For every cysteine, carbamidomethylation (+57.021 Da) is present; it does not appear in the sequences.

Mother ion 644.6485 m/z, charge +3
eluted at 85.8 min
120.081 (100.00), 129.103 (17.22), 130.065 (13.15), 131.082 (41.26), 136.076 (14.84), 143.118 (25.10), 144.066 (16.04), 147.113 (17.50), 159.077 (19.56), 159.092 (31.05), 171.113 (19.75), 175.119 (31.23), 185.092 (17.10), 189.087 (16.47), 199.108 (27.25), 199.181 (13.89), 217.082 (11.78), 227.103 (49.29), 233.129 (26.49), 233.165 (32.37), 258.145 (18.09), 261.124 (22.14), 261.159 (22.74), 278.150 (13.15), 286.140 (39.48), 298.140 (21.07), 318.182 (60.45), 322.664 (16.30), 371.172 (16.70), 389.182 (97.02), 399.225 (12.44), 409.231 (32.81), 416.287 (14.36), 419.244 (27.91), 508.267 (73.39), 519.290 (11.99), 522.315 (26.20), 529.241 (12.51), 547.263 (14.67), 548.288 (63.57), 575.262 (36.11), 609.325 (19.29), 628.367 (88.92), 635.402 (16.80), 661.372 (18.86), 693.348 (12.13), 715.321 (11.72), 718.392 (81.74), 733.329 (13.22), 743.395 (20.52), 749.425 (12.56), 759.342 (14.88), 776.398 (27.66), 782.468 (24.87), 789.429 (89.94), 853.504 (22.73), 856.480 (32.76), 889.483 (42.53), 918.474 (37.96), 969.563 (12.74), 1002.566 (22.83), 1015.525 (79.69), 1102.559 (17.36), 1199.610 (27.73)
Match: SAPYQWPSPEAGIELMR (99%)
Modifications: none
Molecular formula: C87H130N22O26S
Theoretical neutral mass: 1930.9247 Da
Precursor error: -0.5 ppm
Species: Homo sapiens
Fragment annotation: 389.182 = PYQ internal; 789.429 = y7; 718.392 = y6; 1015.525 = y9; 508.267 = y9^2; 548.288 = y4; 131.082 = a2; 918.474 = y8; 575.262 = PYQW internal; 175.119 = y1; 159.092 = Imm-W; 419.244 = y3; 1199.610 = y11; 298.140 = PEA internal; 159.077 = b2; 661.372 = y5; 1102.559 = y10; 371.172 = WPS internal; 759.342 = PYQWPS internal; 136.076 = Imm-Y; 733.329 = b6; 529.241 = b5-H2O; 693.348 = y12^2; 715.321 = b6-H2O

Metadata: Organism: Homo sapiens. Sample conditions: material: kidney tissue; method: LC-MS/MS, Q Exactive HF. Proteolysis was carried out with trypsin. Method used for fragmentation: HCD.